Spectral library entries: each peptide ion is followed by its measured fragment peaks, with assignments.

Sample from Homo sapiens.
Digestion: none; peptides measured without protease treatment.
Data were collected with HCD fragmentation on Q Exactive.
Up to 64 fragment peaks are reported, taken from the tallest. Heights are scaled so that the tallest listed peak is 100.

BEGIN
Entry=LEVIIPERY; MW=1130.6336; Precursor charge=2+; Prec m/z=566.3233
129.102 / 2%
185.165 / 13% <internal VI-CO>
185.175 / 1%
197.129 / 2%
199.180 / 2% <internal II-CO>
201.123 / 2% <internal EV-CO>
213.159 / 15% <internal VI>
215.139 / 44% <a2+>
227.175 / 4% <internal II>
229.119 / 3% <internal EV>
243.134 / 100% <b2+>
281.222 / 1%
282.642 / 3% <y4++>
314.207 / 1% <a3+>
324.191 / 3% <b3-H2O+>
326.242 / 3% <internal VII>
338.181 / 5% <y2+>
342.202 / 46% <b3+>
356.216 / 4%
366.176 / 1%
383.204 / 2% <internal PER>
401.213 / 5%
427.290 / 8% <a4+>
455.285 / 14% <b4+>
467.224 / 2% <y3+>
469.304 / 1%
514.295 / 3%
547.250 / 9% <y4-NH3+>
564.276 / 100% <y4+>
627.382 / 3%
660.334 / 2% <y5-NH3+>
677.361 / 63% <y5+>
726.452 / 3%
790.444 / 74% <y6+>
889.512 / 70% <y7+>
1000.546 / 3% <y8-H2O+>
1018.554 / 10% <y8+>
END
Assignment confidence: 99%

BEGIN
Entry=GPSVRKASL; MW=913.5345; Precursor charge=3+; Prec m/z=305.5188
110.071 / 22%
112.087 / 6% <Imm-R-NH3>
116.070 / 6%
118.086 / 8%
120.081 / 27%
127.086 / 81% <a2+>
129.102 / 38%
129.138 / 5%
130.086 / 8%
132.102 / 36% <y1+>
136.076 / 12%
146.081 / 11%
147.113 / 7%
155.081 / 18% <b2+>
155.118 / 4%
157.097 / 6%
159.113 / 16%
173.128 / 5%
175.119 / 5%
176.071 / 5%
187.108 / 6%
201.123 / 5% <y2-H2O+>
219.134 / 15% <y2+>
221.170 / 9%
232.096 / 5%
235.108 / 15%
246.059 / 18%
246.170 / 9%
259.047 / 5%
260.149 / 9%
262.668 / 7%
265.173 / 6%
270.958 / 5%
271.176 / 30%
280.508 / 7%
286.512 / 57% <y8+++>
287.104 / 4%
287.142 / 5%
301.192 / 8%
311.197 / 4%
315.190 / 13%
320.201 / 6%
324.195 / 22%
337.221 / 7% <y6++>
348.732 / 7%
357.735 / 31%
363.716 / 10%
371.732 / 14% <y7-H2O++>
372.722 / 32%
377.738 / 7%
378.237 / 9%
380.737 / 100% <y7++>
385.729 / 5%
406.261 / 5%
429.263 / 25% <y8++>
453.257 / 6%
471.305 / 6% <internal SVRK>
514.344 / 4%
542.341 / 12%
574.367 / 5% <y5+>
629.372 / 14%
647.382 / 19%
673.436 / 5% <y6+>
760.467 / 10% <y7+>
END
Assignment confidence: 99%

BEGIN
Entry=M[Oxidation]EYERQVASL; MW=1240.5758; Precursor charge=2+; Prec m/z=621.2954
129.102 / 14%
132.102 / 47% <y1+>
136.075 / 14% <Imm-Y>
141.102 / 11%
159.076 / 30% <internal AS>
173.128 / 19%
183.149 / 38%
185.092 / 9%
201.123 / 11% <y2-H2O+>
211.144 / 49%
219.134 / 100% <y2+>
245.186 / 17%
249.090 / 28% <a2+>
255.055 / 17%
259.075 / 12% <b2-H2O+>
272.160 / 10% <y3-H2O+>
277.085 / 26% <b2+>
290.171 / 10% <y3+>
311.081 / 11%
342.238 / 81%
389.123 / 13%
390.121 / 75%
413.181 / 21%
427.178 / 73% <b6++>
430.718 / 10%
440.148 / 15% <b3+>
441.732 / 10%
443.286 / 22%
444.712 / 12%
450.738 / 19%
462.715 / 63%
476.712 / 47% <b7++>
477.253 / 12%
480.232 / 20%
490.259 / 14%
499.263 / 25%
512.232 / 18% <b8++>
520.287 / 12%
523.748 / 12%
531.266 / 18%
541.808 / 23%
546.803 / 15%
555.804 / 40%
585.834 / 20%
589.295 / 25% <precursor-CH4SO++>
612.347 / 18%
673.398 / 12% <y6+>
686.336 / 12%
799.420 / 33%
802.441 / 26% <y7+>
853.349 / 48% <b6+>
882.455 / 30%
888.418 / 14% <b7-CH4SO+>
900.467 / 74%
924.420 / 19% <a7+>
952.418 / 45% <b7+>
959.456 / 25% <b8-CH4SO+>
965.504 / 57% <y8+>
995.457 / 15% <a8+>
1023.454 / 70% <b8+>
1073.612 / 10%
1094.547 / 13% <y9+>
1104.529 / 16%
1110.482 / 17% <b9+>
END
Assignment confidence: 99%